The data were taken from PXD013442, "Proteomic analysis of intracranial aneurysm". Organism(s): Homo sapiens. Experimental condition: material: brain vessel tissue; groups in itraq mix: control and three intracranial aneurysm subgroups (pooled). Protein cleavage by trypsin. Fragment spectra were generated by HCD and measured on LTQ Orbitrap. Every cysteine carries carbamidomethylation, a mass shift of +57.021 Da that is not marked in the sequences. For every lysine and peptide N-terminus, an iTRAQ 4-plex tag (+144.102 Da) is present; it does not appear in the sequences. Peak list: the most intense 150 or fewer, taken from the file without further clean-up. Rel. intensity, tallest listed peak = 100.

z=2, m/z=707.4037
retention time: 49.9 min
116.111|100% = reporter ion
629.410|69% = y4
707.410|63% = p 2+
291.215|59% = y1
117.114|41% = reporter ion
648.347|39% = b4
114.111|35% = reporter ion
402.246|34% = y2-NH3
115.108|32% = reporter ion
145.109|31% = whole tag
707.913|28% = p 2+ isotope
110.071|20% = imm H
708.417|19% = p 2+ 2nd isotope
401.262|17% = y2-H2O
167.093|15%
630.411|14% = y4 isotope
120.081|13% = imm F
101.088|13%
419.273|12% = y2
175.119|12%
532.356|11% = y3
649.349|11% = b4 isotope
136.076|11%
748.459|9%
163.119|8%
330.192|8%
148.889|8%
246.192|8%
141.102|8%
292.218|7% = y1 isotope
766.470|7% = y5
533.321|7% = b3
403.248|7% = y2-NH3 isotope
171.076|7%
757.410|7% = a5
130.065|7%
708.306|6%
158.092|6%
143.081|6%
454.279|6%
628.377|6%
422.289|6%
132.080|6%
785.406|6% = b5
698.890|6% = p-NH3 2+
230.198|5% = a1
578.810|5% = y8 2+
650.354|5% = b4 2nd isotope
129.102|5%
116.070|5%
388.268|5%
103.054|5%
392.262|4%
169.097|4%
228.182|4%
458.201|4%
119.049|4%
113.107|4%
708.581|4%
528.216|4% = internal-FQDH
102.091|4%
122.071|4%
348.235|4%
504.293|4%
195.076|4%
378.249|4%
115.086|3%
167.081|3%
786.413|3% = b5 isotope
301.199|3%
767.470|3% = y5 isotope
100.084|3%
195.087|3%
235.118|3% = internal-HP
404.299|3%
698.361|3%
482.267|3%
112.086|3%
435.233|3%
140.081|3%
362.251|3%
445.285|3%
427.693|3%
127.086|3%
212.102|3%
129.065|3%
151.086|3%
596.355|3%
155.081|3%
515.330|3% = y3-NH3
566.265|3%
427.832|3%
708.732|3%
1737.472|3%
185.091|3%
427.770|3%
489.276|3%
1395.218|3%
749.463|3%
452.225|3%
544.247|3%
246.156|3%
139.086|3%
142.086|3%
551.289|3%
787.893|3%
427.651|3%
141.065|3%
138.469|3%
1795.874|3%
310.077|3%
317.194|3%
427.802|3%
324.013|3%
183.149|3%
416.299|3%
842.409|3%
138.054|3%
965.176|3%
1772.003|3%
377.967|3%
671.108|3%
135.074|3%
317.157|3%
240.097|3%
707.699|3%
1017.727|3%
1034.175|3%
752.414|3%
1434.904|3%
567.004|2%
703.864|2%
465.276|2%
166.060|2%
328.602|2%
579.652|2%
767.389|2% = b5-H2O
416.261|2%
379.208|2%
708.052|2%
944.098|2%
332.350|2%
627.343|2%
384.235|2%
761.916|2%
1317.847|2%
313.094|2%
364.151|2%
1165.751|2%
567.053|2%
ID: IFQDHPLQK
Estimated probability: 99%
Other contenders: nothing close
Modifications: only the fixed ones | Intensity explained: 62% | Bond coverage: 7 of 8 | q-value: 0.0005 | Protein match: Band 3 anion transport protein (SLC4A1, P02730) | Location: 543-551 | Measured neutral mass: 1412.793 Da | Order taken from the database: F2-Q3